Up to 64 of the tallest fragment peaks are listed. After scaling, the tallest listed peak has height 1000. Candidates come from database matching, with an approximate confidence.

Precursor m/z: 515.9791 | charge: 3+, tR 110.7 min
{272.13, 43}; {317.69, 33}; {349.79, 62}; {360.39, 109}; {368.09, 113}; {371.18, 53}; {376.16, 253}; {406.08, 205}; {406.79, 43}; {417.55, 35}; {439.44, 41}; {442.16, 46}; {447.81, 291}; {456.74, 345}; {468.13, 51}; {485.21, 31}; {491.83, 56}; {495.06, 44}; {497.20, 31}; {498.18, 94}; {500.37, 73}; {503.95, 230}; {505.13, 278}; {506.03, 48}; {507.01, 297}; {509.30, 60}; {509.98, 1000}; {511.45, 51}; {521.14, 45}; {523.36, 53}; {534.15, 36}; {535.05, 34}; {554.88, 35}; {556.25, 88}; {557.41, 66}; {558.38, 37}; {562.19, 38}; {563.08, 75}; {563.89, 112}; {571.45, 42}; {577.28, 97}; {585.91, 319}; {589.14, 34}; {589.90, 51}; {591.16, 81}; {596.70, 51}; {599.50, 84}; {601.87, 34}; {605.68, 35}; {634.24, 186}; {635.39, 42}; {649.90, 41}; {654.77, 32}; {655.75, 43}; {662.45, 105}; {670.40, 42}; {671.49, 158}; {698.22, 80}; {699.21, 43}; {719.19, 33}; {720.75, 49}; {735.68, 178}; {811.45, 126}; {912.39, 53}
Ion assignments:
376.16 → y1+ +K(tmt)
505.13 → y2+ +E
634.24 → y3+ +E
368.09 → y4++ +T
698.22 → b4+
811.45 → b5+ +L
406.08 → b5++
912.39 → b6+ +T
456.74 → b6++
585.91 → b8++ +EE
447.81 → b6-H2O++
509.98 → precursor-H2O+++
506.03 → y2+ isotope
635.39 → y3+ isotope
699.21 → b4+ isotope
Interpretation: (tmt)-LINQLTEEK(tmt)
Probability: 75%
Also possible: (tmt)-K(tmt)SHTEEK(tmt) - 20%
More than one sequence is compatible with the scan.

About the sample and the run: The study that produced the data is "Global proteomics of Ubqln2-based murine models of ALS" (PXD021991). The study's record names Homo sapiens and Mus musculus. Experimental condition: material: hippocampus; tmt channels: Ubqln2 knockout and wild type littermates mixed; method: TMT10-plex SPS-MS3, Orbitrap Fusion; fraction: 10. Protein digestion was performed with trypsin. Ions fragmented via CID. Fragment m/z values are accurate only to about 0.5.